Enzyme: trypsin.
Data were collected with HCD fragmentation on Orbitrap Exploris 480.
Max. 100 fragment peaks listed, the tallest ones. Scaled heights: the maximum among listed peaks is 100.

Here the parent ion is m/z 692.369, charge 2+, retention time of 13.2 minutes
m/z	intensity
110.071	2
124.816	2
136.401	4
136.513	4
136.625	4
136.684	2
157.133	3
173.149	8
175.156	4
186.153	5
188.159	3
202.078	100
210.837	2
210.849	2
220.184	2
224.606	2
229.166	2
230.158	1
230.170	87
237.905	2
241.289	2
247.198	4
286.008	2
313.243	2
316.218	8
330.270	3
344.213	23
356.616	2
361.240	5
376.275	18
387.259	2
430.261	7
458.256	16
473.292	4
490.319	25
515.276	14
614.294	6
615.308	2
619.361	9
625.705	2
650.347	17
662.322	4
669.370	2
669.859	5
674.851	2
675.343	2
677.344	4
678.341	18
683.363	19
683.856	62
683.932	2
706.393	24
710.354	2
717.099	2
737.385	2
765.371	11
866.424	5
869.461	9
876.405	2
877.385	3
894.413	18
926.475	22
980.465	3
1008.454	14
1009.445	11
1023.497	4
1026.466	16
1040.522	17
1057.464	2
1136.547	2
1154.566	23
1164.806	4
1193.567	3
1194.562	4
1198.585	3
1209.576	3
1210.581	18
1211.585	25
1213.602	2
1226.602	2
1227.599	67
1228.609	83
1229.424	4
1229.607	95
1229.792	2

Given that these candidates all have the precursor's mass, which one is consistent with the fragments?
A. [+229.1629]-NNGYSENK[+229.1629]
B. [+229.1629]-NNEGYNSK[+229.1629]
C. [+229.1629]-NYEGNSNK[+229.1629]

Result: A, [+229.1629]-NNGYSENK[+229.1629].

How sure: 0.99
Marked peaks: cleaved tag (230.170), a1 (316.218), b1 (344.213), y1 (376.275), a2 (430.261), b2 (458.256), y2-NH3 (473.292), y2 (490.319), b3 (515.276), y3 (619.361), a4 (650.347), b4 (678.341), parent-H2O++ (683.363), parent-NH3++ (683.856), y4 (706.393), b5 (765.371), a6 (866.424), y5 (869.461), b6-H2O (876.405), b6-NH3 (877.385), b6 (894.413), y6 (926.475), a7 (980.465), b7 (1008.454), y7-NH3 (1023.497), y7 (1040.522)